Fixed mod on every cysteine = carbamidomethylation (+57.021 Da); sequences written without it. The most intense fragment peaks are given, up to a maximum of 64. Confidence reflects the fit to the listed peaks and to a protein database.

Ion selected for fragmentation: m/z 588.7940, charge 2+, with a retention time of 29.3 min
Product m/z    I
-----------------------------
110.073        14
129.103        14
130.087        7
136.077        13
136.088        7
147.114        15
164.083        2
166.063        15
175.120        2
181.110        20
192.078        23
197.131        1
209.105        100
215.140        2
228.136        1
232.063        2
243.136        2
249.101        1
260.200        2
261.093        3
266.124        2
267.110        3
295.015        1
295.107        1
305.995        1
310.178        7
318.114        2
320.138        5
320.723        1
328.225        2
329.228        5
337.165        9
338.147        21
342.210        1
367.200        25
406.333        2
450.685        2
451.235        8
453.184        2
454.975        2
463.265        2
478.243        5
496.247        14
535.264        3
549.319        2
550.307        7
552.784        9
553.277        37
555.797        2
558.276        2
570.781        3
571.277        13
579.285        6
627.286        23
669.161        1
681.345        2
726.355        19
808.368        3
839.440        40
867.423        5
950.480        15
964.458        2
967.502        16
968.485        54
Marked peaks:
mz,ion
147.114,y1
310.178,y2
367.200,y3
496.247,y4
627.286,y5
726.355,y6
839.440,y7
968.485,y8
553.277,y9^2
209.105,b2
338.147,b3
451.235,b4
550.307,b5
681.345,b6
129.103,y1-18
130.087,y1-17
950.480,y8-18
320.138,b3-18
181.110,a2
215.140,Q[+0.9840]L-28 internal
243.136,Q[+0.9840]L internal
261.093,ME internal
267.110,HQ[+0.9840] internal
318.114,MEG internal
110.073,H immonium
136.077,Y immonium
Candidate peptides:
* AHQ[+0.9840]LVMEGYK [99%]
Modifications: deamidation on Q3; Formula: C52H81N13O16S; Precursor error: +7.6 ppm; Share of listed intensity explained: 74%; Cleavages seen: 9 of 9; From protein: Serine/threonine-protein phosphatase 4 catalytic subunit (PPP4C, P60510); Location: 237-246

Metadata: Biological source: Homo sapiens. The digestion used trypsin. Fragmentation mode: HCD.